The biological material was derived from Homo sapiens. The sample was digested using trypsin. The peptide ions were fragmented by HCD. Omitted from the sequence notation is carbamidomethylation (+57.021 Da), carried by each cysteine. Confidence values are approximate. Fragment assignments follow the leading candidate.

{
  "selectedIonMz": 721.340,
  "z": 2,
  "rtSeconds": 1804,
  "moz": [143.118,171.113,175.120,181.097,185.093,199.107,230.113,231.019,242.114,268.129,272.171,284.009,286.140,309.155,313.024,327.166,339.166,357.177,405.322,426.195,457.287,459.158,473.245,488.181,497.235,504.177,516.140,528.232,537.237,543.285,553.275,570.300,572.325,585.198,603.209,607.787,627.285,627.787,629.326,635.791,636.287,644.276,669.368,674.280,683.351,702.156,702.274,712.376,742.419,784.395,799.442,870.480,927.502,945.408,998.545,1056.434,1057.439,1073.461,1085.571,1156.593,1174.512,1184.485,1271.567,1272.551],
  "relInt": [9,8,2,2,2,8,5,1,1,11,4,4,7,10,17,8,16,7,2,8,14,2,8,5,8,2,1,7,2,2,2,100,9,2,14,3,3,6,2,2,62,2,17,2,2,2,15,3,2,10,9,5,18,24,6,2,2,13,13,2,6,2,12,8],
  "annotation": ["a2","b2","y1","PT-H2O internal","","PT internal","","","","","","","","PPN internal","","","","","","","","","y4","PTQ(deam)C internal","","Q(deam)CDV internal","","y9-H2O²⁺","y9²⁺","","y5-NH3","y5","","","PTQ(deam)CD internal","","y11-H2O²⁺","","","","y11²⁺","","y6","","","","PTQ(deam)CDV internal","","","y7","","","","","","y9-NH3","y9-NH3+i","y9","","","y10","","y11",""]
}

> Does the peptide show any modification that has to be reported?
Yes, the peptide bears deamidation on Q5.

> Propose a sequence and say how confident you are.
AVPTQ(deam)CDVPPNSR, probability 99%

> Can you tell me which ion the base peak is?
The m/z 570.300 peak is y5, meaning the last 5 residues (PPNSR), charge 1+.

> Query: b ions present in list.
b2.